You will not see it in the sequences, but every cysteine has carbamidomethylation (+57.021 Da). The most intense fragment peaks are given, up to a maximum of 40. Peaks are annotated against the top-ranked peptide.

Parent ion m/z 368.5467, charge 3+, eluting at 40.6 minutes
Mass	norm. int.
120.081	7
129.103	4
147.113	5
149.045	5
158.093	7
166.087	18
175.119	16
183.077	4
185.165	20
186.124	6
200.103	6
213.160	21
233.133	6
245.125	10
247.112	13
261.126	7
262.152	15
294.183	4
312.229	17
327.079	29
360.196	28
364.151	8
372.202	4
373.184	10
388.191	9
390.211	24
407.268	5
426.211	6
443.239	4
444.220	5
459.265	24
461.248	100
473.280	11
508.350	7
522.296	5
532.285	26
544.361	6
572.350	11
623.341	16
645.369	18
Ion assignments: {"y1 +R": 175.119, "y2 +S": 262.152, "y3 +Q": 390.211, "y4 +A": 461.248, "y5 +A": 532.285, "y6 +L": 645.369, "b2 +VL": 213.160, "b3 +V": 312.229, "b4 +M(ox)": 459.265, "b5 +L": 572.350, "y1-NH3": 158.093, "y2-NH3": 245.125, "y3-H2O": 372.202, "y3-NH3": 373.184, "y4-H2O": 443.239, "y4-NH3": 444.220, "y7-NH3++": 388.191, "b5-CH4SO": 508.350, "a2": 185.165, "int AQ": 200.103, "int M(ox)L-CO": 233.133, "int VM(ox)": 247.112, "int M(ox)L": 261.126, "int LVM(ox)": 360.196, "int LVM(ox)L": 473.280}
Candidates, best first:
  VLVM(ox)LAAQSR: very high
Mods: oxidation on M4; Elemental formula: C47H86N14O14S; Calculated monoisotopic mass: 1102.6169 Da; From protein: FAST kinase domain-containing protein 4 (TBRG4, Q969Z0); Neutral mass: 1102.618 Da

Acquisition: This one is from Homo sapiens. The proteins underwent trypsin digestion. Fragmentation technique: HCD.